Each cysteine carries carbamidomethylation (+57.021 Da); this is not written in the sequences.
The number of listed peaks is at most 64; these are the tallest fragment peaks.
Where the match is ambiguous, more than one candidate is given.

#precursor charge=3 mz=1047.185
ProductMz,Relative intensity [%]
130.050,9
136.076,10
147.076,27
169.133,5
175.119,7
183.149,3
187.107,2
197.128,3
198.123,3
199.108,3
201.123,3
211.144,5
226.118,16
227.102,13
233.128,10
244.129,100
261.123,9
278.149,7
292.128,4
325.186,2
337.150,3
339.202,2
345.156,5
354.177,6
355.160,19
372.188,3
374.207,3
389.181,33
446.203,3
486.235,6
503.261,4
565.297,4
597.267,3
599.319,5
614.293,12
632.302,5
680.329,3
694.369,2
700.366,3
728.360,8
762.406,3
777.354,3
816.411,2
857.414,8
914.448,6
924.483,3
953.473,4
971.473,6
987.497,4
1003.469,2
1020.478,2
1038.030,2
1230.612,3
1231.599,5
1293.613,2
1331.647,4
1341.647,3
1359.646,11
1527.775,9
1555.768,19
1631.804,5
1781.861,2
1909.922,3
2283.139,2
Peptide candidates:
1. IGRFGYGYGPYQPVPEQPLYPQPYQPQ, 99%
Elemental formula: C150H207N35O40
Matched intensity: 85%
Bonds covered: 14 of 26
From protein: Statherin (STATH, P02808)
Protein's organism: Homo sapiens
Measured neutral mass: 3138.533 Da
Specificity: one end was not made by the enzyme
Order not fixed by the main ion series: I1-Y6, G7-Y8, P10-Y11, P13-V14, P15-E16, P18-L19, P21-Q22, P23-Y24
Fragment annotation: y1 at 147.076; y2 at 244.129; y3 at 372.188; y5 at 632.302; y7 at 857.414; y8 at 1020.478; y10 at 1230.612; b6 at 694.369; b8 at 914.448; b9 at 971.473; b9++ at 486.235; b11 at 1231.599; b12 at 1359.646; b12++ at 680.329; b14 at 1555.768; b16 at 1781.861; b17 at 1909.922; b20 at 2283.139; y1-NH3 at 130.050; y2-H2O at 226.118; y2-NH3 at 227.102; y3-H2O at 354.177; y3-NH3 at 355.160; b12-H2O at 1341.647; a12 at 1331.647; a14 at 1527.775; int. PV-CO at 169.133; int. PL-CO at 183.149; int. PV at 197.128; int. PL at 211.144; int. PY-CO at 233.128; int. PY at 261.123; int. YQ at 292.128; int. QPV at 325.186; int. QPL at 339.202; int. PLY at 374.207; int. PYQ at 389.181; int. GPYQ at 446.203; int. PEQPL at 565.297; int. PLYPQ at 599.319; int. PQPYQ at 614.293; int. PEQPLY at 728.360; Y immonium at 136.076

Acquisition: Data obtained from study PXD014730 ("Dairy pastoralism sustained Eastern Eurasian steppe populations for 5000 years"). Sample organism: Homo sapiens. Cleavage enzyme: trypsin. Spectra were acquired on Q Exactive.